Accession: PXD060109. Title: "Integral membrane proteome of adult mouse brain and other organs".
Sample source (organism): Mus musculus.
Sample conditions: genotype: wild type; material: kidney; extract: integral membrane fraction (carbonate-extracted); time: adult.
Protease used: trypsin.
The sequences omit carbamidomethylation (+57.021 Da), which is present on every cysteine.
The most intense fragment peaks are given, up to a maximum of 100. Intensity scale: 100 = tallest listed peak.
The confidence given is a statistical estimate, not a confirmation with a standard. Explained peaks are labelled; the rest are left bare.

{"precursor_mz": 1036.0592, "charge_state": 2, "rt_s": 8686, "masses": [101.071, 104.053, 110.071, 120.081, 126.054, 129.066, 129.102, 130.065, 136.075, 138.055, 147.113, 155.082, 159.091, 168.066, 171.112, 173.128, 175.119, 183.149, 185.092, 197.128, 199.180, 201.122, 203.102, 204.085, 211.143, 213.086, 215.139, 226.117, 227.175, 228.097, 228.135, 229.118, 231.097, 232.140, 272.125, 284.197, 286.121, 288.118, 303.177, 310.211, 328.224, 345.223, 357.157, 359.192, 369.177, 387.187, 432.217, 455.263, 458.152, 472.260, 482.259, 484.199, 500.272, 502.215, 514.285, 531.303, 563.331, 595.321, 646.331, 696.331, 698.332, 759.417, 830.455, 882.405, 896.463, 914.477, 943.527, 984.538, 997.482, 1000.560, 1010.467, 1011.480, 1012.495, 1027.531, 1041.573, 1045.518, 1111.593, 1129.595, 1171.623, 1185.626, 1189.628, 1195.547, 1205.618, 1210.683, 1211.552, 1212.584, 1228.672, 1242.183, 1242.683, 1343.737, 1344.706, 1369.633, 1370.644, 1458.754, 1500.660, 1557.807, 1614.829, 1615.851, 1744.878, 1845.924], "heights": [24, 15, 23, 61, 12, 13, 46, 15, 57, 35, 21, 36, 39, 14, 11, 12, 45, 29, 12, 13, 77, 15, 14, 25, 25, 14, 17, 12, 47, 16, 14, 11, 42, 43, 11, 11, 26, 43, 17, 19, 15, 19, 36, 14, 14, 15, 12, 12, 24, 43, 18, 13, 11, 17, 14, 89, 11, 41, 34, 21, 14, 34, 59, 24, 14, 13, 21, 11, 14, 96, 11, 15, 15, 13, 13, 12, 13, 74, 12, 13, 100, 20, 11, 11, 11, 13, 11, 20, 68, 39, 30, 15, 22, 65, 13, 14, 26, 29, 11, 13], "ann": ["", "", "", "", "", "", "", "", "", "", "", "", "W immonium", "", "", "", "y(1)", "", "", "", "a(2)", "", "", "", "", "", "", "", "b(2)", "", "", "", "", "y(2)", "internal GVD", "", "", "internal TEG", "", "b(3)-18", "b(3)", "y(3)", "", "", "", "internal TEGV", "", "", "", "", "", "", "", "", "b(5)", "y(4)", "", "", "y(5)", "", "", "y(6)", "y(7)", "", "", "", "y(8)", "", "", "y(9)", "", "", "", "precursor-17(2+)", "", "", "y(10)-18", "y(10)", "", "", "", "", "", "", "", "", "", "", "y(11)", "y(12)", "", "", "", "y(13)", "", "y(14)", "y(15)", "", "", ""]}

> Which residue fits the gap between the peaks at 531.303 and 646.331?
Subtraction gives 115.028, which matches the residue mass of aspartate (D) (115.027).

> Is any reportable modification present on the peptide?
Nope.

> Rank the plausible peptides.
LITEGVDTLEGLALDWIGR (confidence 0.99)